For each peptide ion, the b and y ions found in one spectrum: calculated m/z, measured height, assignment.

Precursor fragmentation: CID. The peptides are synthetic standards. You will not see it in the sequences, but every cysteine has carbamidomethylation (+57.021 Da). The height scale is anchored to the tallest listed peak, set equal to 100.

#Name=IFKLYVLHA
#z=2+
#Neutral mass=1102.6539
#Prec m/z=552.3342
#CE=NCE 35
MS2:
227.1139,10 <y(2)>
261.1598,5 <b(2)>
333.2047,1 <b(5)++>
340.1979,8 <y(3)>
358.2105,1 <y(6)++>
382.7389,3 <b(6)++>
389.2547,7 <b(3)>
422.2580,27 <y(7)++>
439.2664,24 <y(4)>
495.7922,28 <y(8)++>
502.3388,22 <b(4)>
507.8104,100 <b(8)++>
602.3297,24 <y(5)>
665.4021,7 <b(5)>
715.4138,35 <y(6)>
764.4705,7 <b(6)>
843.5087,22 <y(7)>
877.5546,12 <b(7)>
990.5771,5 <y(8)>
1014.6135,1 <b(8)>

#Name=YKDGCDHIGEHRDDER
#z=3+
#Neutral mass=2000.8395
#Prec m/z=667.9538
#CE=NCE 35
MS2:
267.6114,15 <y(4)++>
292.1656,12 <b(2)>
304.1616,59 <y(2)>
407.1925,8 <b(3)>
414.1914,18 <y(6)++>
419.1885,7 <y(3)>
478.7127,4 <y(7)++>
507.2234,1 <y(8)++>
523.7216,3 <b(9)++>
563.7654,3 <y(9)++>
624.2446,4 <b(5)>
632.2949,32 <y(10)++>
656.7724,5 <b(11)++>
734.8229,3 <b(12)++>
739.2715,15 <b(6)>
792.3364,4 <b(13)++>
798.3344,25 <y(13)++>
849.8499,100 <b(14)++>
855.8479,64 <y(14)++>
876.3305,4 <b(7)>
914.3712,4 <b(15)++>
919.8954,5 <y(15)++>
989.4146,4 <b(8)>
1175.4786,7 <b(10)>

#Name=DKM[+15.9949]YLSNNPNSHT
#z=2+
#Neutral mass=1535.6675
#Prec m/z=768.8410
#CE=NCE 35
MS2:
244.1292,6 <b(2)>
257.1244,3 <y(2)>
344.1565,3 <y(3)>
391.1646,6 <b(3)>
458.1994,2 <y(4)>
491.7186,1 <b(8)++>
554.2279,9 <b(4)>
555.2521,52 <y(5)>
597.2664,1 <b(10)++>
640.7824,1 <b(11)++>
647.2800,7 <y(11)++>
667.3120,38 <b(5)>
669.2951,27 <y(6)>
709.3119,52 <b(12)++>
711.3275,38 <y(12)++>
754.3440,8 <b(6)>
783.3380,15 <y(7)>
868.3869,9 <b(7)>
870.3701,100 <y(8)>
982.4299,26 <b(8)>
983.4541,43 <y(9)>
1079.4827,2 <b(9)>
1146.5175,38 <y(10)>
1193.5255,6 <b(10)>
1280.5576,7 <b(11)>
1293.5529,17 <y(11)>